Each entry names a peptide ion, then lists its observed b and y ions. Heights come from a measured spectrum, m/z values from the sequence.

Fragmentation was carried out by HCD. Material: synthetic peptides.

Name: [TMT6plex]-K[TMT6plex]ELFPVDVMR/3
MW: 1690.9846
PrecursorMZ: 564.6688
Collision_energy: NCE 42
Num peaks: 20
175.119 999 y1+
203.118 70 y3++
294.218 240 b1++
306.159 80 y2+
358.692 40 y6++
358.739 889 b2++
405.228 869 y3+
415.281 470 b3++
488.815 529 b4++
520.255 130 y4+
537.342 70 b5++
586.876 70 b6++
587.428 80 b1+
619.323 90 y5+
644.389 420 b7++
716.376 280 y6+
759.444 30 b9++
863.444 90 y7+
976.528 70 y8+
1105.571 50 y9+

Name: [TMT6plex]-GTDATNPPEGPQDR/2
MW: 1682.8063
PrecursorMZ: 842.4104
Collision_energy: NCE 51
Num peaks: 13
175.119 679 y1+
287.192 150 b1+
290.146 40 y2+
388.239 110 b2+
503.266 999 b3+
515.257 60 y4+
572.279 270 y5+
574.303 220 b4+
675.351 120 b5+
701.321 20 y6+
789.394 140 b6+
798.374 50 y7+
895.427 60 y8+

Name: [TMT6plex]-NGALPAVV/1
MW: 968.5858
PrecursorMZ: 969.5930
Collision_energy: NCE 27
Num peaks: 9
344.213 40 b1+
385.245 40 y4+
401.235 20 b2+
472.272 250 b3+
498.329 20 y5+
585.356 999 b4+
682.409 20 b5+
753.446 140 b6+
852.514 250 b7+

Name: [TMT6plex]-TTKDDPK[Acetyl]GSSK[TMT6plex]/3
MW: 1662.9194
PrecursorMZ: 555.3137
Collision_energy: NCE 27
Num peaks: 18
376.276 70 y1+
389.237 20 y5++
395.711 60 b5++
437.763 999 y6++
444.237 20 b6++
463.308 120 y2+
495.277 30 y7++
529.290 260 b7++
550.340 180 y3+
557.801 80 b8++
560.361 20 b3+
601.317 30 b9++
607.361 649 y4+
675.387 50 b4+
777.467 70 y5+
790.414 500 b5+
874.520 60 y6+
887.467 20 b6+

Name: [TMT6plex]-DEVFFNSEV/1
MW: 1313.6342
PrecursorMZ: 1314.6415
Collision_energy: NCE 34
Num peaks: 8
345.197 320 b1+
474.240 999 b2+
573.308 869 b3+
720.377 759 b4+
867.445 260 b5+
981.488 220 b6+
1068.520 80 b7+
1197.562 70 b8+

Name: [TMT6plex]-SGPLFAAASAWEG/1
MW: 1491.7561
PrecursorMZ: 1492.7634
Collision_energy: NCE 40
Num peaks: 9
317.202 559 b1+
374.224 869 b2+
471.276 300 b3+
584.361 999 b4+
731.429 939 b5+
802.466 619 b6+
873.503 350 b7+
944.540 120 b8+
1031.572 80 b9+

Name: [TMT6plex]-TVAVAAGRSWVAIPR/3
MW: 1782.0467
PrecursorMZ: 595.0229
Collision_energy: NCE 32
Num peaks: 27
175.119 370 y1+
272.172 400 y2+
331.218 180 b1+
385.256 120 y3+
414.740 30 y7++
430.286 130 b2+
456.293 310 y4+
478.298 569 b8++
492.791 30 y8++
501.323 240 b3+
521.301 60 y9++
521.814 130 b9++
555.361 320 y5+
592.338 150 y11++
600.392 340 b4+
614.854 160 b10++
641.873 100 y12++
664.388 280 b11++
671.429 310 b5+
677.391 240 y13++
699.906 999 b12++
726.925 280 y14++
741.441 200 y6+
742.466 260 b6+
756.448 889 b13++
804.975 140 b14++
828.473 380 y7+

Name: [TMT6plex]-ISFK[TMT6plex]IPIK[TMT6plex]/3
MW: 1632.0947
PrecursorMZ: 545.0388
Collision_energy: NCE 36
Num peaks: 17
293.710 30 y3++
343.254 200 b1+
376.276 280 y1+
430.286 100 b2+
467.810 519 b4++
489.360 70 y2+
524.352 629 b5++
528.881 70 y5++
572.878 20 b6++
577.355 40 b3+
586.413 999 y3+
602.415 80 y6++
629.420 120 b7++
645.931 480 y7++
699.497 140 y4+
934.613 60 b4+
1047.697 70 b5+

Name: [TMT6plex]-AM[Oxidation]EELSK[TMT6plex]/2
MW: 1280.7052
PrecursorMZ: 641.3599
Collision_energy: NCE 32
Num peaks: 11
301.207 999 b1+
376.276 719 y1+
448.243 250 b2+
463.308 679 y2+
576.392 769 y3+
577.285 519 b3+
705.434 719 y4+
706.328 430 b4+
819.412 200 b5+
834.477 649 y5+
981.512 460 y6+

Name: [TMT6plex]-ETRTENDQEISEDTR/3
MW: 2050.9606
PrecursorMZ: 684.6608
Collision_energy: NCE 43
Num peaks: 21
175.119 150 y1+
276.167 999 y2+
308.684 30 b3++
359.213 50 b1+
391.194 30 y3+
423.730 30 b5++
460.260 20 b2+
480.751 30 b6++
538.265 250 b7++
602.294 50 b8++
607.268 50 y5+
666.815 120 b9++
720.352 30 y6+
723.357 20 b10++
766.873 10 b11++
831.394 10 b12++
847.385 10 y14++
849.395 20 y7+
888.908 30 b13++
977.453 20 y8+
1075.522 10 b7+